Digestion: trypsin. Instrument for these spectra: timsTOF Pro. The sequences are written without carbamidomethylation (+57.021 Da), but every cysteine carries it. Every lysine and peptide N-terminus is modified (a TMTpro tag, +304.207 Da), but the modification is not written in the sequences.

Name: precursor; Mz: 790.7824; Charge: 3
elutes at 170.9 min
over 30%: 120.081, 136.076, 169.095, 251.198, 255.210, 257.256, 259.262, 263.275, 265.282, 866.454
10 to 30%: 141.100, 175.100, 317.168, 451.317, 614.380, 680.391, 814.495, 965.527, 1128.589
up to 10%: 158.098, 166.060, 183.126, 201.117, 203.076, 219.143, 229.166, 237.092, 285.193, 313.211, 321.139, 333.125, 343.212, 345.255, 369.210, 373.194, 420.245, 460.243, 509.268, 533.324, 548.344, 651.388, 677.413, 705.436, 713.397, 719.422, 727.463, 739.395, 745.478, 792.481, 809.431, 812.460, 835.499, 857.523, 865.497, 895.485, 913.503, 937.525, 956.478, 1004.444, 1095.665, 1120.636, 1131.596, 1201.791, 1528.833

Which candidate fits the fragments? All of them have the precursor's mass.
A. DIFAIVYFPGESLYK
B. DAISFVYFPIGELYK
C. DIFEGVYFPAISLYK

Candidate C. Match counts for b and y ions: 7 for A, 5 for B and 13 for C.

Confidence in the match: near certain, 99%
Fragment assignments: 451.32 = y1 | 614.38 = y2 | 727.46 = y3 | 814.50 = y4 | 1095.67 = y7 | 548.34 = y7++ | 420.25 = b1 | 533.32 = b2 | 680.39 = b3 | 809.43 = b4 | 866.45 = b5 | 965.53 = b6 | 1128.59 = b7 | 937.53 = a6 | 369.21 = internal-PAIS | 120.08 = F immonium | 136.08 = Y immonium